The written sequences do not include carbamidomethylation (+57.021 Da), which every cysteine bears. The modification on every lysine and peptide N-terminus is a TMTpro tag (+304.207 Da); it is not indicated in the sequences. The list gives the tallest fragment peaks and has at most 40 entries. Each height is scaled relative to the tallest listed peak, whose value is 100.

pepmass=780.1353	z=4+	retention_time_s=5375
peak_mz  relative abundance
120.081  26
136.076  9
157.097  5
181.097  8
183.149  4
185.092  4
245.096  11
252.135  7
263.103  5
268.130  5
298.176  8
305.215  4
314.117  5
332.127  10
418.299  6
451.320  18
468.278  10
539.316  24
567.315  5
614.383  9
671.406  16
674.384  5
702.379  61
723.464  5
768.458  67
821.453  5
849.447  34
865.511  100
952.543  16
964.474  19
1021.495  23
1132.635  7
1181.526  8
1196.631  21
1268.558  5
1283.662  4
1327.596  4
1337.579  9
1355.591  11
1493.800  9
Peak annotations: 451.320 y1 | 614.383 y2 | 671.406 y3 | 768.458 y4 | 865.511 y5 | 952.543 y6 | 1196.631 y8 | 1283.662 y9 | 1493.800 y11 | 468.278 b1 | 539.316 b2 | 702.379 b3 | 849.447 b4 | 964.474 b5 | 1021.495 b6 | 1181.526 b7 | 1268.558 b8 | 1355.591 b9 | 1132.635 y8-CH4SO | 1337.579 b9-H2O | 674.384 a3 | 821.453 a4 | 1327.596 a9 | 157.097 internal SP-CO | 185.092 internal SP | 245.096 internal PM[Oxidation] | 252.135 internal PPG | 263.103 internal FN[Deamidated] | 298.176 internal PLS | 314.117 internal SPM[Oxidation]-H2O | 332.127 internal SPM[Oxidation] | 567.315 internal PTAPLS | 120.081 Imm-F | 136.076 Imm-Y | 305.215 tag ion
Likeliest peptide: YAYFN[Deamidated]GCSSPTAPLSPM[Oxidation]SPPGYK, 0.85; YAYFN[Deamidated]GCSSPTAPLSP[Oxidation]MSPPGYK, 0.15
These differ only in where the modification sits.
Elemental formula: C129[13C]14H211N27[15N]4O42S2
Theoretical neutral mass: 3116.5120 Da
Precursor error: +0.0 ppm
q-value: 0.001
Precursor neutral mass: 3116.512 Da

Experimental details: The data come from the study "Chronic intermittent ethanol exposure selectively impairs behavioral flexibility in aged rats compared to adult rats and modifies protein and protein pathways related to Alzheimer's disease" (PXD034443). The sample was taken from Rattus norvegicus. Conditions of this sample: material: hippocampus; time: young adult (8 weeks old at start); tmt mix: ethanol gavage and water gavage rats; fraction: 7. Enzymatic digestion was performed using trypsin. What were the spectra measured on? Q Exactive HF.